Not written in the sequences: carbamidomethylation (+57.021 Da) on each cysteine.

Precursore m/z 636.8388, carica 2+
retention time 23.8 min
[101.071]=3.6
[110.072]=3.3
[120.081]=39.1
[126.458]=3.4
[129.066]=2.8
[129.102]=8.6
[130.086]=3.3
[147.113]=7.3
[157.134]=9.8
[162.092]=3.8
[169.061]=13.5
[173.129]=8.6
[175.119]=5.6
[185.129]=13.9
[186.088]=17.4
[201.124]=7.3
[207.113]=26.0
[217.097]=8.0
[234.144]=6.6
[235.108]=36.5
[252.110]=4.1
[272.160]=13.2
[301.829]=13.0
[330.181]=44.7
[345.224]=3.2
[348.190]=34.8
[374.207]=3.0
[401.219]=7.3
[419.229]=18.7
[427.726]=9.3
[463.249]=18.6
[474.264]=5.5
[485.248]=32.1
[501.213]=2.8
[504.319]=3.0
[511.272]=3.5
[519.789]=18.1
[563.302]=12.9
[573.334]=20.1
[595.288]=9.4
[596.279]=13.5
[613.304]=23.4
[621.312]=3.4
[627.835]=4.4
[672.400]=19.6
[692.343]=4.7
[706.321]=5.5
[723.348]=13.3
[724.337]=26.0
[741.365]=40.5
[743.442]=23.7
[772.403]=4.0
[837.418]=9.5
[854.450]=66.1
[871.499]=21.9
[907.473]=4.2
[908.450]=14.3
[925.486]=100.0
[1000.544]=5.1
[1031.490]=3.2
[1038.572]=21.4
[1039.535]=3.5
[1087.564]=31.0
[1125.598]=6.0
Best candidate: FSIALQQHNSK, probability 99%
Chemical formula: C56H89N17O17
Precursor error: +0.6 ppm
Share of listed intensity explained: 78%
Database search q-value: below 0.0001
Protein match: NodB homology domain-containing protein (SMACR_07191, A0A8S8ZTM7)
Species: Sordaria macrospora
Neutral mass: 1271.663 Da
Order not fixed by the main ion series: none
Peak annotations: 101.071 imm. Q; 110.072 imm. H; 120.081 imm. F; 129.102 y1-H2O; 130.086 y1-NH3; 147.113 y1; 157.134 internal IA-CO; 173.129 internal SI-CO; 185.129 internal IA; 201.124 internal SI; 207.113 a2; 217.097 b2-H2O; 234.144 y2; 235.108 b2; 252.110 internal HN; 272.160 internal SIA; 330.181 b3-H2O; 348.190 b3; 401.219 b4-H2O; 419.229 b4; 427.726 y7 2+; 463.249 b8 2+; 485.248 y4; 511.272 b9-H2O 2+; 519.789 y9 2+; 563.302 y10 2+; 595.288 y5-H2O; 596.279 y5-NH3; 613.304 y5; 627.835 precursor-H2O 2+; 723.348 y6-H2O; 724.337 y6-NH3; 741.365 y6; 837.418 y7-NH3; 854.450 y7; 907.473 b8-H2O; 908.450 b8-NH3; 925.486 b8; 1038.572 y9; 1039.535 b9; 1125.598 y10
Likely interfering peptide: GQSEQAVVEVAR/2 at m/z 636.83, with 175.119 y1; 186.088 b2; 345.224 y3; 474.264 y4; 573.334 y5; 672.400 y6; 743.442 y7; 871.499 y8; 1000.544 y9

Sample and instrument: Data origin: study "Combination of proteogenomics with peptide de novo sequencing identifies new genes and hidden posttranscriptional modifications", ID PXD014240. The material is from Sordaria macrospora. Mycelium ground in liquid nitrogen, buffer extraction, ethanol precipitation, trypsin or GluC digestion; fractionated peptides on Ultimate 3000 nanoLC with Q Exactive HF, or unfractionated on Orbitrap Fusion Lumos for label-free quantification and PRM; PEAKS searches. Conditions of this sample: strain: R19027 (wild type); genotype: wild type; genome: PRJNA391581; material: mycelium; time: 7 days; medium: BMM liquid medium; method: trypsin digestion, pH 8. The proteins were cleaved with trypsin.